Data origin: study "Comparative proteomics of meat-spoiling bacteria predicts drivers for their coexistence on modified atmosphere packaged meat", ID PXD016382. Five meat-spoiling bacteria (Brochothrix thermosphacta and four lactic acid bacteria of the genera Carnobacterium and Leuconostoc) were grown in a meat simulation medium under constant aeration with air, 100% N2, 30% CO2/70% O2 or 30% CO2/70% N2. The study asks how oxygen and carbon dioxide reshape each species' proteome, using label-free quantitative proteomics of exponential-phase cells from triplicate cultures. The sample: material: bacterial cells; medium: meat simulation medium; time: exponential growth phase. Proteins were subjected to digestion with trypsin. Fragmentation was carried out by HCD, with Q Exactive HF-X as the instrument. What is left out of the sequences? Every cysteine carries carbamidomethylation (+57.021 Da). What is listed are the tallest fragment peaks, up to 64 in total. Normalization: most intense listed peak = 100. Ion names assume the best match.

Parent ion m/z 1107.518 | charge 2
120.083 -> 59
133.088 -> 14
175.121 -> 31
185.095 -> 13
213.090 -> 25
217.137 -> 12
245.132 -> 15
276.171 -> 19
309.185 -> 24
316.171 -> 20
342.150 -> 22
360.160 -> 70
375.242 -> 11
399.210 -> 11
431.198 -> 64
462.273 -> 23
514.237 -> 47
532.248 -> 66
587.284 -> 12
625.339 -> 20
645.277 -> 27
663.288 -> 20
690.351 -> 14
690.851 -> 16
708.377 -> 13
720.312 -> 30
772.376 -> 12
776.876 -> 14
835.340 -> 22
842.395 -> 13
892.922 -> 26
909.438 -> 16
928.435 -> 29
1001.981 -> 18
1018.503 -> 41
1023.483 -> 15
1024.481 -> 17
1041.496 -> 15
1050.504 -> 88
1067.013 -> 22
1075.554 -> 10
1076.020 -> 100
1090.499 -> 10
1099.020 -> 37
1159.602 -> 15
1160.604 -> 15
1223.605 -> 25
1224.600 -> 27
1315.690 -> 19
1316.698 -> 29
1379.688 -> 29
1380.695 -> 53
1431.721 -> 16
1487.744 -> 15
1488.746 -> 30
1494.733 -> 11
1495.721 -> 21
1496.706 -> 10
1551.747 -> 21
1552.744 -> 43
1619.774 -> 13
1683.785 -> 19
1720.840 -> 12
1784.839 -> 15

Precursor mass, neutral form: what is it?
2213.021 Da; that is (m/z − 1.00728) times 2.

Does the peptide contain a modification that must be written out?
Yes, it bears deamidation on N8 and oxidation on M15.

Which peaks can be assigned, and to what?
175.121,y1 +R
276.171,y2 +T
375.242,y3 +V
462.273,y4 +S
625.339,y5 +Y
772.376,y6 +M[+15.9949]
909.438,y7 +H
1023.483,y8 +N
1223.605,y10 +SL
1379.688,y12 +GV
690.351,y12 2+
1494.733,y13 +N[+0.9840]
1551.747,y14 +G
213.090,b2 +DP
360.160,b3 +F
431.198,b4 +A
532.248,b5 +T
663.288,b6 +M
720.312,b7 +G
835.340,b8 +N[+0.9840]
708.377,y6-CH4SO
1159.602,y10-CH4SO
1315.690,y12-CH4SO
1487.744,y14-CH4SO
1041.496,y19-NH3 2+
342.150,b3-H2O
514.237,b5-H2O
645.277,b6-H2O
185.095,a2
217.137,internal PF-CO
245.132,internal PF
316.171,internal PFA
120.083,imm. F
690.851,y12 2+ M+1
1024.481,y8 M+1
1160.604,y10-CH4SO M+1
1224.600,y10 M+1
1316.698,y12-CH4SO M+1

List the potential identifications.
DPFATMGN[+0.9840]GVSLNHM[+15.9949]YSVTR [firm]

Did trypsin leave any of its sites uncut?
No site was missed.